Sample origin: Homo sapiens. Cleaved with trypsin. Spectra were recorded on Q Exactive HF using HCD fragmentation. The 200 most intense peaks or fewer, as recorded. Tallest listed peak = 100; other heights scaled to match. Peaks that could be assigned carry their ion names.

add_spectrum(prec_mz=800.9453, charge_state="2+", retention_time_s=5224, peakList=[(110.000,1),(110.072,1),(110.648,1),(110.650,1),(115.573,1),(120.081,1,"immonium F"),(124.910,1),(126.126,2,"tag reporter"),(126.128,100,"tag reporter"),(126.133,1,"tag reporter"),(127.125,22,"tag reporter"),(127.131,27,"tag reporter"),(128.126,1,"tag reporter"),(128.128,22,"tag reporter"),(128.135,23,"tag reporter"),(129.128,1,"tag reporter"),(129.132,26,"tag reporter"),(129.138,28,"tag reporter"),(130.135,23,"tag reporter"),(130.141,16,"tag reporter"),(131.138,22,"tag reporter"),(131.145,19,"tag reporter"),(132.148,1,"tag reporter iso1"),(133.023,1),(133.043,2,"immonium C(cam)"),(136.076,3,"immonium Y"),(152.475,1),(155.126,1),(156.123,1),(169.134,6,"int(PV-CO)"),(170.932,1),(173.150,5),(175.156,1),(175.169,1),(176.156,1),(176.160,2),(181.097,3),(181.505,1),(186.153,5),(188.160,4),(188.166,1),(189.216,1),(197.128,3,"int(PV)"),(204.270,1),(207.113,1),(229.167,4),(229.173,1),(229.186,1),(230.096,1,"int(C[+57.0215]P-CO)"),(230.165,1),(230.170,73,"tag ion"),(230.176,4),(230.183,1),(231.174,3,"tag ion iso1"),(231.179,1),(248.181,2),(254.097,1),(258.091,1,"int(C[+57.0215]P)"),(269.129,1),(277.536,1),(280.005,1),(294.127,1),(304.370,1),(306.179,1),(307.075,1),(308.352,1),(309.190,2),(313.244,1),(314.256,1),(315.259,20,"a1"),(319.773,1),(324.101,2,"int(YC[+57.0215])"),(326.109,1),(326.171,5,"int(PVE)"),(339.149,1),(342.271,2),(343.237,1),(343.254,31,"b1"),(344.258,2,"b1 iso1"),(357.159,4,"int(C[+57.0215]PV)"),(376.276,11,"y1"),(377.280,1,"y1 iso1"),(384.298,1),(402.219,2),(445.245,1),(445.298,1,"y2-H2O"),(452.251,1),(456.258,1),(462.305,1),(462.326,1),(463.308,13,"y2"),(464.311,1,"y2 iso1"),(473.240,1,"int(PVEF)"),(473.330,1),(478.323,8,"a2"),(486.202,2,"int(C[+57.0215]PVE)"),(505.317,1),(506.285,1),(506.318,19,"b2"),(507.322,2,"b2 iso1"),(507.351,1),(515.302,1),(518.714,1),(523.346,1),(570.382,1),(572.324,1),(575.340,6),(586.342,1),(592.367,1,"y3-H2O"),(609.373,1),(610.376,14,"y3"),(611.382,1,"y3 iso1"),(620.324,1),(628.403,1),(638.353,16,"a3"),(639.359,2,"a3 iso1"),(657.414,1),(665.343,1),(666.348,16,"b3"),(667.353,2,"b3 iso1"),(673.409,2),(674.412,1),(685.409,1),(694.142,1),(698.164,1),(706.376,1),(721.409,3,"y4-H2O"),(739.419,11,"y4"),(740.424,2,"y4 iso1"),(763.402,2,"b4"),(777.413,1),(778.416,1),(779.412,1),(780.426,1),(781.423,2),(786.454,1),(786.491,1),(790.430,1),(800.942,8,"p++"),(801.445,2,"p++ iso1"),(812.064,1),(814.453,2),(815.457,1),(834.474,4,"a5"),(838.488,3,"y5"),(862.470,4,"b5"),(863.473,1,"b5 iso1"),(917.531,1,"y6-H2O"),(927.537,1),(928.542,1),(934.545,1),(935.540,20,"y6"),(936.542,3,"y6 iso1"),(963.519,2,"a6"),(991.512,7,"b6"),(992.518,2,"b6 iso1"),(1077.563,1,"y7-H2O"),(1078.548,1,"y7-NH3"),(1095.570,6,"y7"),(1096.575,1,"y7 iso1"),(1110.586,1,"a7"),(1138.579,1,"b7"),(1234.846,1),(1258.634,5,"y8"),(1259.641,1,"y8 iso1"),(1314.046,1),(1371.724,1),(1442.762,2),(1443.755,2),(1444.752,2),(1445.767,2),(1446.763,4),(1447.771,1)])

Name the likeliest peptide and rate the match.
[+229.1629]-LYC[+57.0215]PVEFSK[+229.1629] (confidence 99%)

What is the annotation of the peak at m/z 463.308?
m/z 463.308 is identified as y2, representing the last 2 residues (SK), charge 1+.